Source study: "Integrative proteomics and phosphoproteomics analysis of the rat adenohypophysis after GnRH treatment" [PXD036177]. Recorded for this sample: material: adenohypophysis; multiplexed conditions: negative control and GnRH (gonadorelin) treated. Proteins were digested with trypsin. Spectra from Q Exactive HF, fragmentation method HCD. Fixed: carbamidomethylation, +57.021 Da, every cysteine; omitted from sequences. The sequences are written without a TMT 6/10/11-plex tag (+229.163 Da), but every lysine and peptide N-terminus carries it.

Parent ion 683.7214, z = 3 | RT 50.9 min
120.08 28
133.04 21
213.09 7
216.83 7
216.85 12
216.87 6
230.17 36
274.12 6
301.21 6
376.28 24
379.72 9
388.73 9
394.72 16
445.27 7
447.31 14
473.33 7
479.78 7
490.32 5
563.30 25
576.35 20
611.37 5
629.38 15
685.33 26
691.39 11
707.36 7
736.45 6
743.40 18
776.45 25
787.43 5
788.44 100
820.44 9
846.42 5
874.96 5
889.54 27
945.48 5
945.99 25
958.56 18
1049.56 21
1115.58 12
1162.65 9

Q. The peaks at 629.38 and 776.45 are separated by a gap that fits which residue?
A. The residue matching the gap of 147.07 is phenylalanine (F), residue mass 147.07.

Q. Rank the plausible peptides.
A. VVNSFLCLVPDEAK
Probability: 99%
Also possible: none

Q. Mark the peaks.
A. 376.28 y1+, 447.31 y2+, 576.35 y3+, 691.39 y4+, 788.44 y5+, 394.72 y5++, 629.38 b4+, 776.45 b5+, 889.54 b6+, 1049.56 b7+, 1162.65 b8+, 611.37 b4-H2O+, 213.09 int. PD, 274.12 int. LC, 120.08 imm(F), 133.04 imm(C(cam)), 230.17 intact tag

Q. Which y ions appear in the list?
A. y1, y2, y3, y4 and y5.

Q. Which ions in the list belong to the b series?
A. b4, b5, b6, b7 and b8.

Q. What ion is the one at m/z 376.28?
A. The signal at m/z 376.28 corresponds to y1+, namely the last residue (K), charge 1+.